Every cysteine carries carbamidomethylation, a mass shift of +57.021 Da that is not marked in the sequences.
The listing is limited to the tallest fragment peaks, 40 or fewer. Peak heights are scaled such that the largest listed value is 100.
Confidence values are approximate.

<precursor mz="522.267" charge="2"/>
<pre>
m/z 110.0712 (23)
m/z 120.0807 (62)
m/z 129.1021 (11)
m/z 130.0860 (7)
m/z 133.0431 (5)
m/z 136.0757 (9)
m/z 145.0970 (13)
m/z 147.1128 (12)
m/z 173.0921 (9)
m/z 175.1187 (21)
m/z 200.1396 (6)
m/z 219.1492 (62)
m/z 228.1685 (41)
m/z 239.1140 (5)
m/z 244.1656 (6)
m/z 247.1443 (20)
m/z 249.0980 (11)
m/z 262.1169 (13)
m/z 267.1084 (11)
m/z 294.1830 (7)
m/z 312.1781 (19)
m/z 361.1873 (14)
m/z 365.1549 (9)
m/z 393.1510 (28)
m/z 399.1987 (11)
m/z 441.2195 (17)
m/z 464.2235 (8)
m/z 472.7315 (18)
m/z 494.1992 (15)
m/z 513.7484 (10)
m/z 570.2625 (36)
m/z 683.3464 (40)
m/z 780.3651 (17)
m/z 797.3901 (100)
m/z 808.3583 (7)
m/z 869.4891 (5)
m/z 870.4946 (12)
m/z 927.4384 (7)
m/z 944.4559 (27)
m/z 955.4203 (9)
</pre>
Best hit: VFNLEEHR
Certainty: confident
Next best: none close
Modified residues: none
Chemical formula: C46H70N14O14
Matched intensity: 72%
Cleavages seen: 7 of 7
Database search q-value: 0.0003
Protein: Histidine-rich glycoprotein (hrg, A0A915VF08)
Position in protein: 246-253
Taxon: Equus caballus
Measured neutral mass: 1042.519 Da
Marked peaks:
<pre>
m/z 110.0712 (23) Imm-H
m/z 120.0807 (62) Imm-F
m/z 129.1021 (11) ?
m/z 130.0860 (7) ?
m/z 133.0431 (5) ?
m/z 136.0757 (9) ?
m/z 145.0970 (13) ?
m/z 147.1128 (12) ?
m/z 173.0921 (9) ?
m/z 175.1187 (21) y1
m/z 200.1396 (6) ?
m/z 219.1492 (62) a2
m/z 228.1685 (41) ?
m/z 239.1140 (5) int EH-CO
m/z 244.1656 (6) ?
m/z 247.1443 (20) b2
m/z 249.0980 (11) int EH-H2O
m/z 262.1169 (13) int FN
m/z 267.1084 (11) int EH
m/z 294.1830 (7) ?
m/z 312.1781 (19) y2
m/z 361.1873 (14) b3
m/z 365.1549 (9) ?
m/z 393.1510 (28) ?
m/z 399.1987 (11) y6 2+
m/z 441.2195 (17) y3
m/z 464.2235 (8) y7-NH3 2+
m/z 472.7315 (18) y7 2+
m/z 494.1992 (15) ?
m/z 513.7484 (10) precursor-NH3 2+
m/z 570.2625 (36) y4
m/z 683.3464 (40) y5
m/z 780.3651 (17) y6-NH3
m/z 797.3901 (100) y6
m/z 808.3583 (7) ?
m/z 869.4891 (5) ?
m/z 870.4946 (12) ?
m/z 927.4384 (7) y7-NH3
m/z 944.4559 (27) y7
m/z 955.4203 (9) ?
</pre>

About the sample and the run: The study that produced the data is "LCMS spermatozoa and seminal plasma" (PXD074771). The analysed material came from Equus caballus. Conditions of this sample: material: seminal plasma. Protease for the digest: trypsin. Instrument: Q Exactive HF (fragmentation by HCD).